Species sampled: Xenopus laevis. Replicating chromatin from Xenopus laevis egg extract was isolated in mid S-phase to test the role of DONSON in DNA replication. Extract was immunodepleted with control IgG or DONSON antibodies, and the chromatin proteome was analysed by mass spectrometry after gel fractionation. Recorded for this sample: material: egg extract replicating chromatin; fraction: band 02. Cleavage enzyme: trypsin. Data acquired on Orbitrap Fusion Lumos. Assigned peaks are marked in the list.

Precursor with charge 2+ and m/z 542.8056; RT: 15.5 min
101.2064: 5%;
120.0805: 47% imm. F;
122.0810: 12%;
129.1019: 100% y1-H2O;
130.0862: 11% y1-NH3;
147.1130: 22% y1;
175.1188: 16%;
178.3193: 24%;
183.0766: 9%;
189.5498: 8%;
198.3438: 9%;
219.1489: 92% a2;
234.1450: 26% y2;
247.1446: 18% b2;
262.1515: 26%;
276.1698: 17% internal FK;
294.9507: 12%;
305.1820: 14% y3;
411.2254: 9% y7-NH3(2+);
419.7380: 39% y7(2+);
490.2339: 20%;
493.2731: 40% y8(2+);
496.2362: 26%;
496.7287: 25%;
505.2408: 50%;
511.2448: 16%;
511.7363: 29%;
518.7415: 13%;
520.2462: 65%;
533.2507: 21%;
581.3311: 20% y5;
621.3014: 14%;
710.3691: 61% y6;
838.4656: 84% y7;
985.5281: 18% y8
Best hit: VFKEYLASK (confidence 99%)
Molecular formula: C52H81N11O14
Monoisotopic mass: 1083.5964 Da
Precursor mass error: +0.2 ppm
Backbone bonds with an ion: 7 of 8
Stretches of unproven order: Y5-L6